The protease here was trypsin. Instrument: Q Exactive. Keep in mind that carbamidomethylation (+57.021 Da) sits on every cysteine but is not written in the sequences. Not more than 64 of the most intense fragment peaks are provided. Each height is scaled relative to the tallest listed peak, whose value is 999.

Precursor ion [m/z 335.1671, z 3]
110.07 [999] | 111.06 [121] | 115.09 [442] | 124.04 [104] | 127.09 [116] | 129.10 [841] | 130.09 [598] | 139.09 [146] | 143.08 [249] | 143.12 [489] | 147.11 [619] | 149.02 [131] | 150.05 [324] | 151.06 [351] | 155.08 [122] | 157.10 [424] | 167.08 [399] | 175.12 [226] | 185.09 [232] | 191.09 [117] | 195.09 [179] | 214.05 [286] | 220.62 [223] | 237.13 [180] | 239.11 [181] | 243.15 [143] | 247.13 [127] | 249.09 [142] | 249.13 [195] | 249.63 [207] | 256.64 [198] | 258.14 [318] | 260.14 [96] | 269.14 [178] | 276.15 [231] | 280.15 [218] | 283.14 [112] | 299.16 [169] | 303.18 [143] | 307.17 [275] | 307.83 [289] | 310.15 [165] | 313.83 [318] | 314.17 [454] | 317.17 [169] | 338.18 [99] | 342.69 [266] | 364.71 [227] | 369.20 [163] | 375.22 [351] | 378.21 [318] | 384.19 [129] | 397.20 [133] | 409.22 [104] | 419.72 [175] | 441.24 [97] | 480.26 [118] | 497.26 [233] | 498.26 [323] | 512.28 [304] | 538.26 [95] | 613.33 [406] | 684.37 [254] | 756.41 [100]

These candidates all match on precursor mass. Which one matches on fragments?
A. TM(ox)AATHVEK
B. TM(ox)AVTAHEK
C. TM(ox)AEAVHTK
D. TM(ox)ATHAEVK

(A)
Number of matched b and y ions: 11 for A, 6 for B, 5 for C and 6 for D.

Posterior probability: 99%
Marked peaks:
110.07  imm(H)
129.10  y(1)-H2O
130.09  y(1)-NH3
147.11  y(1)
185.09  b(2)-CH4SO
249.09  b(2)
256.64  y(4)++
258.14  y(2)-H2O
276.15  y(2)
307.17  y(5)++
310.15  int. ATH
313.83  prec-CH4SO+++
338.18  int. THV
342.69  y(6)++
369.20  y(7)-H2O++
375.22  y(3)
378.21  y(7)++
409.22  int. ATHV
512.28  y(4)
613.33  y(5)
684.37  y(6)